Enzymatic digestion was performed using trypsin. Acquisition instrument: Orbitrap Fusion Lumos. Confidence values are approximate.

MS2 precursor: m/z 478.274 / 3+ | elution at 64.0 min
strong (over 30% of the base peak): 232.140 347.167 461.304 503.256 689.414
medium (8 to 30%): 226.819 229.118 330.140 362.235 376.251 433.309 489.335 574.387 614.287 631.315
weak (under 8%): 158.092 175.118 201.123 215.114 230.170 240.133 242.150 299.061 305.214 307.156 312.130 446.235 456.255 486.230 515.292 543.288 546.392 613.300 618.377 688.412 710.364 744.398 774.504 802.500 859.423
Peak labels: 158.092 y1-NH3 | 175.118 y1 | 201.123 internal LD-CO | 215.114 y2-NH3 | 229.118 internal LD | 232.140 y2 | 242.150 internal LQ | 305.214 whole tag | 330.140 y3-NH3 | 347.167 y3 | 362.235 b1 | 433.309 a2 | 446.235 y4 | 461.304 b2 | 486.230 y5-NH3 | 503.256 y5 | 546.392 a3 | 574.387 b3 | 614.287 y6-NH3 | 631.315 y6 | 689.414 b4 | 744.398 y7 | 774.504 a5 | 802.500 b5 | 859.423 y8
Interpretation: (tmtpro)-GVLDLQGVN(deam)GR, 99%
Formula: C55[13C]7H106N16[15N]2O20
Theoretical neutral mass: 1431.8006 Da
Matched intensity: 89%
Cleavages seen: 10 of 10
Protein: Small ribosomal subunit protein uS12 (rpsL, Q6MJ11)
Location: 100-110
Neutral mass: 1431.800 Da
Stretches of unproven order: none